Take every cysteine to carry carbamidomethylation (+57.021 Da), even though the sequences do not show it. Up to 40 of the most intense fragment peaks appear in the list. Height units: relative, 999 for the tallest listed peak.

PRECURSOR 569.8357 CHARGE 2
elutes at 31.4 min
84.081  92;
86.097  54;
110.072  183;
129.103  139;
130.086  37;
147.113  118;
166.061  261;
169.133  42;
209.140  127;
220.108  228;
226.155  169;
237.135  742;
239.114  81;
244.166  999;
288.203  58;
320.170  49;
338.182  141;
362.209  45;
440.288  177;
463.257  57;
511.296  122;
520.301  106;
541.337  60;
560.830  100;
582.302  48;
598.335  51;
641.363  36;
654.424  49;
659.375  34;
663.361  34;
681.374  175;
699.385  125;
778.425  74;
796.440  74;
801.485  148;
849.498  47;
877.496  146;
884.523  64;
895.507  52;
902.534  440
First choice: VHTFLTPVPK
Match confidence: very high
Modified residues: none; Theoretical neutral mass: 1137.6546 Da; Precursor mass error: +1.9 ppm; Intensity explained: 86%; Cleavages seen: 9 of 9; Measured neutral mass: 1137.657 Da
Fragment annotation: 147.113 (y(1)), 244.166 (y(2)), 440.288 (y(4)), 541.337 (y(5)), 654.424 (y(6)), 801.485 (y(7)), 902.534 (y(8)), 520.301 (y(9)++), 237.135 (b(2)), 338.182 (b(3)), 598.335 (b(5)), 699.385 (b(6)), 796.440 (b(7)), 895.507 (b(8)), 129.103 (y(1)-H2O), 130.086 (y(1)-NH3), 226.155 (y(2)-H2O), 884.523 (y(8)-H2O), 511.296 (y(9)-H2O++), 320.170 (b(3)-H2O), 681.374 (b(6)-H2O), 778.425 (b(7)-H2O), 877.496 (b(8)-H2O), 209.140 (a(2)), 560.830 (prec-H2O++), 239.114 (int HT), 362.209 (int TFL), 463.257 (int TFLT), 84.081 (K-NH3 immonium), 86.097 (L/I immonium), 110.072 (H immonium)

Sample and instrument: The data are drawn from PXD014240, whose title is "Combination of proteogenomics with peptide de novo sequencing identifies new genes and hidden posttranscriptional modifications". Sample organism: Sordaria macrospora. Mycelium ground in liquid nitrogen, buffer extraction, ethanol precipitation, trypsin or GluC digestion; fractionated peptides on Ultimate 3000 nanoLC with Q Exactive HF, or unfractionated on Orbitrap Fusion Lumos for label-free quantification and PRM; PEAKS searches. Sample conditions: strain: R19027 (wild type); genotype: wild type; genome: PRJNA391581; material: mycelium; time: 7 days; medium: BMM liquid medium; method: trypsin digestion, pH 8. The peptides result from digestion with trypsin.